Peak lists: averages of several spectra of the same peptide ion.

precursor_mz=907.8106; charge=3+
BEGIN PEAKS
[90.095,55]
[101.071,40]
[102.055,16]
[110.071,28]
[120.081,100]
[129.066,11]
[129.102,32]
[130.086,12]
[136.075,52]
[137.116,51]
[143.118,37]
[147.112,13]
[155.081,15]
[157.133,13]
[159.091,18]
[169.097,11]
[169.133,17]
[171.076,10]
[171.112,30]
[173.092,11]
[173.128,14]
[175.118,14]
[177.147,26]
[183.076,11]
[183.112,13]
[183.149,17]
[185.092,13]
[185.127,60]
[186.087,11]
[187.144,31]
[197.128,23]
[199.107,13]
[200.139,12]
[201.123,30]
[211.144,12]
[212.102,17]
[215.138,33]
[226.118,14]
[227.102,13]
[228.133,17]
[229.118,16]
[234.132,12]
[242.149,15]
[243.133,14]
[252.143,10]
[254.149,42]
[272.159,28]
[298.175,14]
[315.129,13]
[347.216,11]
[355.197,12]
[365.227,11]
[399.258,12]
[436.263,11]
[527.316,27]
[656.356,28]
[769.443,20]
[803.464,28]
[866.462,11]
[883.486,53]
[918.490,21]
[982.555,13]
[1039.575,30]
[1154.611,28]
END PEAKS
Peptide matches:
1) DK[+8.0142]LAQFTSLQADLENGVNLEQTIR[+10.0083] 90%
PTMs: a heavy SILAC label on K2 and a heavy SILAC label on R24; Calculated mass: 2720.4100 Da; Order not shown by the fragments: D1-K2, Q5-N15, T22-I23
Identified fragments: 101.071 -> immonium Q, 102.055 -> immonium E, 120.081 -> immonium F, 185.127 -> y1, 234.132 -> b2-H2O, 252.143 -> b2, 315.129 -> int. QAD, 347.216 -> b3-H2O, 365.227 -> b3, 399.258 -> y3, 436.263 -> b4, 527.316 -> y4, 656.356 -> y5, 769.443 -> y6, 866.462 -> y7-NH3, 883.486 -> y7, 982.555 -> y8, 1039.575 -> y9

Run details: Species: Escherichia coli. The method of fragmentation was HCD.